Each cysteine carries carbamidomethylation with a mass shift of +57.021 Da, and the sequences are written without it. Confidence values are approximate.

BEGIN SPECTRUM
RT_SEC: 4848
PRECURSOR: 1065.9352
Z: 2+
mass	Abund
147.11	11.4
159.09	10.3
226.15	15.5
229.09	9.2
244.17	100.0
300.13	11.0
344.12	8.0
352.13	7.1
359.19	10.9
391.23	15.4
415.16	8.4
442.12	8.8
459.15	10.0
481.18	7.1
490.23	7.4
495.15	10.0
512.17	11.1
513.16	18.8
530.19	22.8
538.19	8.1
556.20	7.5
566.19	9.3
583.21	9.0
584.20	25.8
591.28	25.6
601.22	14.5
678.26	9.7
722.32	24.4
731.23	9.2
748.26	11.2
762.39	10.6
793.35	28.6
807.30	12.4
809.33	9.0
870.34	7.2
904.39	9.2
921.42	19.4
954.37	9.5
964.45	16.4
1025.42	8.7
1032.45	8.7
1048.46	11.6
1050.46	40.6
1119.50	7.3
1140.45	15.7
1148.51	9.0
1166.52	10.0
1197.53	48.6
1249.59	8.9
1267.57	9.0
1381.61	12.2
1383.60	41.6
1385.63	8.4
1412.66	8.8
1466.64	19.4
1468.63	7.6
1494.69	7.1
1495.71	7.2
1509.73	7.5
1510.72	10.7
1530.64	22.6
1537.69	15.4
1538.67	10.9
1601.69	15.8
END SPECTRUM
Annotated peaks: y1 = 147.11; y2 = 244.17; y3 = 359.19; y4 = 490.23; y5 = 591.28; y6 = 722.32; y7 = 793.35; y8 = 921.42; y9 = 1050.46; y10 = 1197.53; y11 = 1383.60; y12 = 1530.64; y13 = 1601.69; b5 = 459.15; b6 = 530.19; b7 = 601.22; b8 = 748.26; y2-H2O = 226.15; y8-NH3 = 904.39; y9-H2O = 1032.45; y12-CH4SO = 1466.64; b5-NH3 = 442.12; b6-H2O = 512.17; b6-NH3 = 513.16; b7-H2O = 583.21; b7-NH3 = 584.20; b8-NH3 = 731.23; b9-CH4SO = 870.34; internal GGN = 229.09; internal GGNA = 300.13; W immonium = 159.09
Best candidate: DDGGNAAM[Oxidation]WFEQAMTMDPK
Reliability: secure, 99%
Formula: C89H131N23O32S3 | Theoretical neutral mass: 2129.8493 Da | Precursor mass error: +3.1 ppm | Matched intensity: 66% | Cleavages seen: 14 of 18 | From protein: TPR domain protein (PBR_1107, D8E017) | Position in protein: 104-122 | Protein's organism: Segatella baroniae | Neutral mass: 2129.856 Da

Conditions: Biological source: Segatella baroniae B14. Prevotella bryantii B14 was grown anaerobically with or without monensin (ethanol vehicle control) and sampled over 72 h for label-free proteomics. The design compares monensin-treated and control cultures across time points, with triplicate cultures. Recorded for this sample: strain: B14; material: cells; medium: M2-B. The protein sample was treated with trypsin for digestion. Spectra were acquired by HCD fragmentation; the instrument was Q Exactive HF.